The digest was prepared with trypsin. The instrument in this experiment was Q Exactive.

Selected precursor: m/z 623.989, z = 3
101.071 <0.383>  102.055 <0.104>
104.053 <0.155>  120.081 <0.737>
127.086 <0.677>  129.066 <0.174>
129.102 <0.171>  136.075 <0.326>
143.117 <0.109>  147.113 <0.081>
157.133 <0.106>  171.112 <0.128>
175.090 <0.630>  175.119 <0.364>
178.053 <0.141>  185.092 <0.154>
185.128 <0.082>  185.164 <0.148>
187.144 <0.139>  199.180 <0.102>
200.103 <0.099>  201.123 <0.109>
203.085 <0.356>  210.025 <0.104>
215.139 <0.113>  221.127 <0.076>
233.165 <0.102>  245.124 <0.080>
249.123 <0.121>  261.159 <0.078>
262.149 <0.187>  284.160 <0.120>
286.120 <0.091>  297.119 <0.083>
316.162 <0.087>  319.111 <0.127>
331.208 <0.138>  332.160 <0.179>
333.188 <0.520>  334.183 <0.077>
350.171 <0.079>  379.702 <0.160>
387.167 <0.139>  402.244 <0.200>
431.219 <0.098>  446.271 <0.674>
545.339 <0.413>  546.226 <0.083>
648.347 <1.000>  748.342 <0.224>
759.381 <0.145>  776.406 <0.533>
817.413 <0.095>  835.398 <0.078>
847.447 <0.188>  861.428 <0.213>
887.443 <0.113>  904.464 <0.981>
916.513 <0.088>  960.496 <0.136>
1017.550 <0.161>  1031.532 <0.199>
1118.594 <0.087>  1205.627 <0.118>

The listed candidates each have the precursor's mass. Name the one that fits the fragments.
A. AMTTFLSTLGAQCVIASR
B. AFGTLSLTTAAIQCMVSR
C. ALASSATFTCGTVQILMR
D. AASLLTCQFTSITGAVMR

Option A.

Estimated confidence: high
Annotation: 175.12 y1 +R, 262.15 y2 +S, 333.19 y3 +A, 446.27 y4 +I, 545.34 y5 +V, 648.35 y6 +C, 776.41 y7 +Q, 847.45 y8 +A, 904.46 y9 +G, 1017.55 y10 +L, 1118.59 y11 +T, 1205.63 y12 +S, 203.09 b2 +AM, 245.12 y2-NH3, 316.16 y3-NH3, 759.38 y7-NH3, 379.70 y7-H2O++, 887.44 y9-NH3, 286.12 b3-H2O, 387.17 b4-H2O, 835.40 b8-H2O, 175.09 a2, 129.07 GA internal, 143.12 LG-CO internal, 157.13 IA-CO internal, 171.11 LG internal, 185.13 IA internal, 187.14 TL-CO internal, 200.10 AQ internal, 201.12 LS internal, 215.14 TL internal, 221.13 TF-CO internal, 233.17 FL-CO internal, 249.12 TF internal, 261.16 FL internal, 332.16 TTF-H2O internal, 350.17 TTF internal, 101.07 Q immonium, 104.05 M immonium, 120.08 F immonium